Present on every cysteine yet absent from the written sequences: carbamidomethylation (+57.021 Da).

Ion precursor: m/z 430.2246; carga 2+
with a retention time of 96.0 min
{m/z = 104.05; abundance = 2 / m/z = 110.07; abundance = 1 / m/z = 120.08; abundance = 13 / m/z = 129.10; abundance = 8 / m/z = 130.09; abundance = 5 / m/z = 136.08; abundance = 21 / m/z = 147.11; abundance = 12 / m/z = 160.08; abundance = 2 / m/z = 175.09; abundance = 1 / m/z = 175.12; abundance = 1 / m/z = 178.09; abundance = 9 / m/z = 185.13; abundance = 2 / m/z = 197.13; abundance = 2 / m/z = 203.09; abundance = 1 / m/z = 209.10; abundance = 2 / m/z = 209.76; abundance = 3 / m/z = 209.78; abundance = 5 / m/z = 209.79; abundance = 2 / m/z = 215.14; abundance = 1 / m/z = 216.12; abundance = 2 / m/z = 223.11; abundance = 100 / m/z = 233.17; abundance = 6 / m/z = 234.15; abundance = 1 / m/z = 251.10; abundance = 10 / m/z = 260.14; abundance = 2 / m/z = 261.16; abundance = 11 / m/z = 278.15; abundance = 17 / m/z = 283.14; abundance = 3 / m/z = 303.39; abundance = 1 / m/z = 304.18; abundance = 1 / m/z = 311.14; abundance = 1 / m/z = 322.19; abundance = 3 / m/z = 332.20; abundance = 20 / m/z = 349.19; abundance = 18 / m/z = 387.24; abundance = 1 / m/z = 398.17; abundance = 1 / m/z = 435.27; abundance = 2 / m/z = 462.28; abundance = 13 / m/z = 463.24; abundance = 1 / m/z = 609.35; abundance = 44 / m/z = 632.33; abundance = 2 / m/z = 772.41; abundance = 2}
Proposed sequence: SYFLAMK, 99%
Mods: none; Elemental formula: C41H62N8O10S; Mass error: +4.3 ppm; Bond coverage: 6 of 6; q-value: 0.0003; Protein: Small ribosomal subunit protein uS7m (mRpS7, Q9VKX4); Position in protein: 156-162; Species: Drosophila melanogaster
Peak labels: 147.11 y1, 278.15 y2, 349.19 y3, 462.28 y4, 609.35 y5, 772.41 y6, 251.10 b2, 398.17 b3, 129.10 y1-H2O, 130.09 y1-NH3, 260.14 y2-H2O, 223.11 a2, 175.09 internal AM-CO, 185.13 internal LA, 203.09 internal AM, 233.17 internal FL-CO, 261.16 internal FL, 283.14 internal YF-CO, 311.14 internal YF, 332.20 internal FLA, 463.24 internal FLAM, 104.05 imm. M, 120.08 imm. F, 136.08 imm. Y

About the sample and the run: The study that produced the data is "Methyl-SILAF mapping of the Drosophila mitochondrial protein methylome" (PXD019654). The origin of the sample is Drosophila melanogaster. Proteins were subjected to digestion with trypsin. Dissociation method: HCD.